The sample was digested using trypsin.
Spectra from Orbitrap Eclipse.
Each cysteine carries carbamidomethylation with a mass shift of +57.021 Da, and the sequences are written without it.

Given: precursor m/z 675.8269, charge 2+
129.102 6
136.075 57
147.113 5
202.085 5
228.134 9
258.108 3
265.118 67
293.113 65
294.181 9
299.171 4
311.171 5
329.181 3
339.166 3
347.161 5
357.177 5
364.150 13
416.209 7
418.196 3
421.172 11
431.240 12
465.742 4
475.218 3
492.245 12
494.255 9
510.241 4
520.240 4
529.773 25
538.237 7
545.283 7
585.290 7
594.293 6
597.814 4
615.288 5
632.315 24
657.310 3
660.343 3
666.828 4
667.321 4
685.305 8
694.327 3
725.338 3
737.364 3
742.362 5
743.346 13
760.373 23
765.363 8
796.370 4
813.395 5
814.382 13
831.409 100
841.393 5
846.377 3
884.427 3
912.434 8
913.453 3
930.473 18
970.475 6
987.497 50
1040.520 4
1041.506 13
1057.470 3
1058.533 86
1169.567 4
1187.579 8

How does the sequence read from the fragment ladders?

Precursor m/z 675.8269, charge 2+, neutral mass 1349.639 Da.

Starting from water plus a proton (19.018), the y series reads from the C-terminus:
y1 147.113: +128.095 = K
y2 294.181: +147.068 = F
y3 431.240: +137.059 = H
y4 545.283: +114.043 = N
y5 632.315: +87.032 = S
y6 760.373: +128.058 = Q
y7 831.409: +71.036 = A
y8 930.473: +99.064 = V
y9 987.497: +57.024 = G
y10 1058.533: +71.036 = A
y11 1187.579: +129.046 = E
MH+ - last y ion: 163.07 = Y

b series (read from the N-terminus; start 1.007, a proton):
b2 293.113: +292.106 = maybe E + Y; order not shown
b3 364.150: +71.037 = A
b4 421.172: +57.022 = G
b5 520.240: +99.068 = V
b(n) 1057.470: +537.230 = an unread stretch
Beyond the last b ion, up to the whole peptide (MH+, less water): 275.17 = maybe F + K; order not shown

The peptide in the match is YEAGVAQSNHFK, at 1349.636 Da by calculation.

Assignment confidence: 0.99
Peak annotations:
| m/z | ion |
|---|---|
| 129.102 | y1-H2O |
| 136.075 | imm(Y) |
| 147.113 | y1 |
| 228.134 | int. AGV |
| 258.108 | int. EAG |
| 265.118 | a2 |
| 293.113 | b2 |
| 294.181 | y2 |
| 299.171 | int. VAQ |
| 357.177 | int. EAGV |
| 364.150 | b3 |
| 416.209 | y7^2 |
| 421.172 | b4 |
| 431.240 | y3 |
| 465.742 | y8^2 |
| 492.245 | a5 |
| 494.255 | y9^2 |
| 520.240 | b5 |
| 529.773 | y10^2 |
| 545.283 | y4 |
| 585.290 | y11-H2O^2 |
| 594.293 | y11^2 |
| 615.288 | y5-NH3 |
| 632.315 | y5 |
| 742.362 | y6-H2O |
| 743.346 | y6-NH3 |
| 760.373 | y6 |
| 813.395 | y7-H2O |
| 814.382 | y7-NH3 |
| 831.409 | y7 |
| 913.453 | y8-NH3 |
| 930.473 | y8 |
| 970.475 | y9-NH3 |
| 987.497 | y9 |
| 1040.520 | y10-H2O |
| 1041.506 | y10-NH3 |
| 1057.470 | b10 |
| 1058.533 | y10 |
| 1169.567 | y11-H2O |
| 1187.579 | y11 |